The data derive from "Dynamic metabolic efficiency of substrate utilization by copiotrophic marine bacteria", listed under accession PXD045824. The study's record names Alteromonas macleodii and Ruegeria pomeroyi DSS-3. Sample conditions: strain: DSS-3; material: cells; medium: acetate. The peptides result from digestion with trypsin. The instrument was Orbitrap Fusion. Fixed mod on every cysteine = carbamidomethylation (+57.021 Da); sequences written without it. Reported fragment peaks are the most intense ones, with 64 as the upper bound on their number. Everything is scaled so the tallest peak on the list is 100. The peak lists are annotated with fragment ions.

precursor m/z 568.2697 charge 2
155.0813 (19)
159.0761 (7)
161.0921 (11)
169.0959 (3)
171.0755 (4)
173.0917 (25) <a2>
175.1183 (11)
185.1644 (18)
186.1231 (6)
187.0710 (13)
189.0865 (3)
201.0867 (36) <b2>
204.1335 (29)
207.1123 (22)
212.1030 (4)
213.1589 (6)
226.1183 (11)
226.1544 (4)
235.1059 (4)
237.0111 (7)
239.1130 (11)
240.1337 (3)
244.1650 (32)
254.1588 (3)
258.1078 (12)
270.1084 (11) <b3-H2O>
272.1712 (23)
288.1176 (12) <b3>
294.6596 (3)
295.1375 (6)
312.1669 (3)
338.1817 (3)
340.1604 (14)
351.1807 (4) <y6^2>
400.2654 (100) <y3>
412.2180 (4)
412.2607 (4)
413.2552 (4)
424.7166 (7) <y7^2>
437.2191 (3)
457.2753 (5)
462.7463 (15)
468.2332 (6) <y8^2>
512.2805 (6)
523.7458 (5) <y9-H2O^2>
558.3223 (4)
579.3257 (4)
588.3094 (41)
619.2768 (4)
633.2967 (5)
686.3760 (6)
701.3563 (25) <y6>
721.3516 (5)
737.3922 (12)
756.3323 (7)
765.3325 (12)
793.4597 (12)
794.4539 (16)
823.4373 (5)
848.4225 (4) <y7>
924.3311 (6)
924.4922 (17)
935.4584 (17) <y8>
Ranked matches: {"AESFGEDPRK": "90%"}
Molecular formula: C48H74N14O18; Calculated monoisotopic mass: 1134.5306 Da; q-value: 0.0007; Protein: Methyltransferase, FkbM family (SPO1356, Q5LTQ7); Protein positions: 109-118; Taxon: Ruegeria pomeroyi; Measured neutral mass: 1134.525 Da; Order not fixed by the main ion series: A1-E2, G5-D7, P8-K10